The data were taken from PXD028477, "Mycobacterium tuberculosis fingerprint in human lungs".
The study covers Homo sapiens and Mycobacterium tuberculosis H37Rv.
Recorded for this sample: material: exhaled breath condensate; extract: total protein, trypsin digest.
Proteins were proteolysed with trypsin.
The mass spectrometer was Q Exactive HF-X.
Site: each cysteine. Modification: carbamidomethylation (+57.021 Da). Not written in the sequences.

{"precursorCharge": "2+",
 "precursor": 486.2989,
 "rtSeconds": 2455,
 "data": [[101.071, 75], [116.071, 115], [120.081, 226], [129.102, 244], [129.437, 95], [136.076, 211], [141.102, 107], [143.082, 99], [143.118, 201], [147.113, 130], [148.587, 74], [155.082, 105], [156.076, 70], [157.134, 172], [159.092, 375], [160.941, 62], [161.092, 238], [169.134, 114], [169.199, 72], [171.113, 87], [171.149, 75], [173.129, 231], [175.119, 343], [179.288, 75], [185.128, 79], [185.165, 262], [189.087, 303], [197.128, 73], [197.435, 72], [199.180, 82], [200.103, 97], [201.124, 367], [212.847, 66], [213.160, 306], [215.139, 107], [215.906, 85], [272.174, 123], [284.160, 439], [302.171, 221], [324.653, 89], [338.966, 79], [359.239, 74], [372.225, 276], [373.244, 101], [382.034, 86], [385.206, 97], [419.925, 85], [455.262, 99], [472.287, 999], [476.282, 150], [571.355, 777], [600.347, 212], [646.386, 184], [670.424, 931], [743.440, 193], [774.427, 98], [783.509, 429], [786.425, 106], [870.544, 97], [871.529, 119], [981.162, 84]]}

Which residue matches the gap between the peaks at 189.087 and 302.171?
A difference of 113.084 is observed; it matches leucine or isoleucine (L/I), residue mass 113.084.

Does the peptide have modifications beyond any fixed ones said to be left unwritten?
No, none to report.

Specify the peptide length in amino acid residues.
Length: 9 residues.

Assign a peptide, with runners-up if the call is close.
#1 TSLVVPSIR (prob. 99%)

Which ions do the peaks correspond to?
  175.12 y_1
  472.29 y_4
  571.36 y_5
  670.42 y_6
  783.51 y_7
  870.54 y_8
  189.09 b_2
  302.17 b_3
  455.26 y_4-NH3
  284.16 b_3-H2O
  161.09 a_2
  169.13 internal VP-CO
  173.13 internal SL-CO
  185.17 internal LV-CO
  197.13 internal VP
  201.12 internal SL
  213.16 internal LV